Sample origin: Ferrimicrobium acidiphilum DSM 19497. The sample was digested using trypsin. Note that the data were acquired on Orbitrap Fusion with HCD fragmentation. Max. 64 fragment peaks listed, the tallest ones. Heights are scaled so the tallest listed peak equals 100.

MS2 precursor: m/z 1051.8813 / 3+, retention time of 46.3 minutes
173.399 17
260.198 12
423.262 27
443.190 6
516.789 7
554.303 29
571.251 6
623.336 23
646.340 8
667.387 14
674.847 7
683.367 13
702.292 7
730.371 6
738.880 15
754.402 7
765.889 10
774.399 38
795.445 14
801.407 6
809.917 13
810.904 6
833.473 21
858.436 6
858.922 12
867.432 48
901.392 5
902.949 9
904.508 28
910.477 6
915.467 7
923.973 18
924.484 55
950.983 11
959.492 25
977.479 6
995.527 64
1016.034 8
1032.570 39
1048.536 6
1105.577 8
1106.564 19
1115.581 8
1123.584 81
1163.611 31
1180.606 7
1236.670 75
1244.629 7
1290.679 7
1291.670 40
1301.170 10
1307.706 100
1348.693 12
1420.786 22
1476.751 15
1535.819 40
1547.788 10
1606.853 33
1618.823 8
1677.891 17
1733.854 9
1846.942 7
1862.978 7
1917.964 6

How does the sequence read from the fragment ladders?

A neutral mass of 3152.622 Da follows from the precursor at m/z 1051.8813 with charge 3+.

y series, read from the C-terminus, starting from water plus a proton (19.018):
y2 260.198: +241.180 = a gap that may be K + L/I (this step gives no order)
y3 423.262: +163.064 = Y
y4 554.303: +131.041 = M
y5 667.387: +113.084 = L/I
y6 795.445: +128.058 = Q
y7 924.484: +129.039 = E
y8 995.527: +71.043 = A
y9 1123.584: +128.057 = Q
y10 1236.670: +113.086 = L/I
y11 1307.706: +71.036 = A
y12 1420.786: +113.080 = L/I
y13 1535.819: +115.033 = D
y14 1606.853: +71.034 = A
y15 1677.891: +71.038 = A
y17 1862.978: +185.087 = a gap that may be A + N, or G + Q (this step gives no order)
From the last y ion to the intact peptide (MH+): 1290.65 = a gap (residues unknown)

b ladder from the N-terminus, baseline proton = 1.007:
b? 623.336: +622.329 = a gap (residues unknown)
b? 833.473: +210.137 = a gap that may be L/I + P (this step gives no order)
b? 904.508: +71.035 = A
b? 1032.570: +128.062 = Q
b? 1163.611: +131.041 = M
b? 1291.670: +128.059 = Q
b? 1348.693: +57.023 = G
b? 1476.751: +128.058 = Q
b? 1547.788: +71.037 = A
b? 1618.823: +71.035 = A
b? 1733.854: +115.031 = D
b? 1846.942: +113.088 = L/I
b? 1917.964: +71.022 = A

Partial sequence: <gap 622.329><gap 210.137>AQMQGQAADLALQAEQLMY<gap 241.180>. L is written for L/I.

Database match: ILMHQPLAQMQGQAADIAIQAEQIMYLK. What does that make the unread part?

622.329: ILMHQ, 622.326 by calculation
210.137: PL, 210.137 by calculation
241.180: LK, 241.179 by calculation
Its calculated mass is 3152.618 Da, and the precursor gives 3152.622.

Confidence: confident
Ions assigned: {"260.20": "y2", "423.26": "y3", "516.79": "b9++", "554.30": "y4", "623.34": "b5", "646.34": "b11++", "667.39": "y5", "674.85": "b12++", "730.37": "b13-NH3++", "738.88": "b13++", "765.89": "b14-NH3++", "774.40": "b14++", "795.45": "y6", "801.41": "b15-NH3++", "809.92": "b15++", "833.47": "b7", "858.92": "b16-NH3++", "867.43": "b16++", "904.51": "b8", "915.47": "b17-NH3++", "923.97": "b17++", "924.48": "y7", "950.98": "b18-NH3++", "959.49": "b18++", "995.53": "y8", "1016.03": "b19++", "1032.57": "b9", "1105.58": "y9-H2O", "1106.56": "y9-NH3", "1115.58": "b21++", "1123.58": "y9", "1163.61": "b10", "1236.67": "y10", "1290.68": "y11-NH3", "1291.67": "b11", "1307.71": "y11", "1348.69": "b12", "1420.79": "y12", "1476.75": "b13", "1535.82": "y13", "1547.79": "b14", "1606.85": "y14", "1618.82": "b15", "1677.89": "y15", "1733.85": "b16", "1846.94": "b17", "1862.98": "y17", "1917.96": "b18"}